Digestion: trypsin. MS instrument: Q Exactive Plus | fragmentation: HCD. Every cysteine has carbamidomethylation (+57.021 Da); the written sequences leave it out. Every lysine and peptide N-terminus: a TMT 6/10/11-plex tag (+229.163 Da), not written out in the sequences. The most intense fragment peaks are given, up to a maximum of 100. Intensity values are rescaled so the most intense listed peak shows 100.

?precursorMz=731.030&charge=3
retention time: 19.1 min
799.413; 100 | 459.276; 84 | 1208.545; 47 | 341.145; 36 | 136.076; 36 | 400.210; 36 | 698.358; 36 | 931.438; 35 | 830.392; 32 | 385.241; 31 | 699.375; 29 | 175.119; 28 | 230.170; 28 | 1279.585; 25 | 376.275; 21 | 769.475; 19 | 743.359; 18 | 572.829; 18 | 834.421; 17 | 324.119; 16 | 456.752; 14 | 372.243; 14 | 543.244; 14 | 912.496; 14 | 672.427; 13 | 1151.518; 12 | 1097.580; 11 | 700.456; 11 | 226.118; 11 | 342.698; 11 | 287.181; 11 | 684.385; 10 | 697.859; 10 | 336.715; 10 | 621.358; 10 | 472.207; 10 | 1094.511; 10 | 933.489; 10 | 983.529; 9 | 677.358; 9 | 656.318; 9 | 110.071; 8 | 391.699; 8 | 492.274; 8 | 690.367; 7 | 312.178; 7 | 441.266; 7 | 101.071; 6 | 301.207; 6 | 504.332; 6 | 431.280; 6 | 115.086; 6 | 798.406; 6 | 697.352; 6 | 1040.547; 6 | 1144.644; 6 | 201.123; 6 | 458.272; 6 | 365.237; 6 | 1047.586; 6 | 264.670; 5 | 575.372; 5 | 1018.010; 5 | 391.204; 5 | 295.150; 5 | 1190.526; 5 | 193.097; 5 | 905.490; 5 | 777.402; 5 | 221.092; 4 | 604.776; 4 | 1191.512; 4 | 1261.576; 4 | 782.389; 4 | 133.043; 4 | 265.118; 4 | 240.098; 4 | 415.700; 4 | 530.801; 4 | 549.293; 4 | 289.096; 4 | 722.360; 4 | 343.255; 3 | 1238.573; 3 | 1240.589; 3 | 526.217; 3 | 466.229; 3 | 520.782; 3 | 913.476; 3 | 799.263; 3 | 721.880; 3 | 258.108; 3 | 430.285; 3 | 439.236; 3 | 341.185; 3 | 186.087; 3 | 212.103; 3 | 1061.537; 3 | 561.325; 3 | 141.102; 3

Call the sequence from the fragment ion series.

The precursor is at m/z 731.030, its charge is 3+, and its neutral mass is 2190.068 Da.

In the y series, reading runs from the C-terminus and begins at water plus a proton (19.018):
y1 175.119: +156.101 = R
y2 312.178: +137.059 = H
y3 472.207: +160.029 = C(+57.02)
y4 543.244: +71.037 = A
y6 743.359: +200.115 = a gap that fits L/I + S, or T + V (order open)
y7 830.392: +87.033 = S
y8 931.438: +101.046 = T
y9 1094.511: +163.073 = Y
y10 1151.518: +57.007 = G
y11 1208.545: +57.027 = G
y12 1279.585: +71.040 = A
From the last y ion to the intact peptide (MH+): 911.49 = a stretch that the mass alone does not identify

b series, read from the N-terminus, beginning at a proton (1.007):
b1 301.207: +300.200 = A with the terminal +229.16
b2 372.243: +71.036 = A
b3 459.276: +87.033 = S
b5 684.385: +225.109 = a gap that fits P + Q (order open)
b6 799.413: +115.028 = D
b7 912.496: +113.083 = L/I
b8 983.529: +71.033 = A
b9 1040.547: +57.018 = G
b10 1097.580: +57.033 = G

The steps fix AAS[gap 225.109]DLAGGYTS[gap 200.115]ACHR, where a mass stands for residues that they leave open. Read L as L or I.

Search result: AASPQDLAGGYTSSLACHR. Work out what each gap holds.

225.109 = PQ (calculated 225.111)
200.115 = SL (calculated 200.116)
The peptide's calculated mass is 2190.069 Da.

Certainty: 0.99
Fragment annotation:
ion	m/z
imm. Q	101.071
imm. H	110.071
imm. C(cam)	133.043
imm. Y	136.076
y1	175.119
internal-AGG	186.087
internal-GY-CO	193.097
internal-SL	201.123
internal-GY	221.092
internal-PQ	226.118
tag ion	230.170
internal-YT	265.118
y2-NH3	295.150
b1	301.207
y2	312.178
internal-PQD	341.145
b2	372.243
y7++	415.700
a3	431.280
b3-H2O	441.266
b3	459.276
y3	472.207
y4-NH3	526.217
y4	543.244
y11++	604.776
b5	684.385
y6	743.359
b6-NH3	782.389
b6	799.413
y7	830.392
b7	912.496
y8	931.438
b8	983.529
b9	1040.547
y9	1094.511
b10	1097.580
y10	1151.518
y11-H2O	1190.526
y11-NH3	1191.512
y11	1208.545
y12-H2O	1261.576
y12	1279.585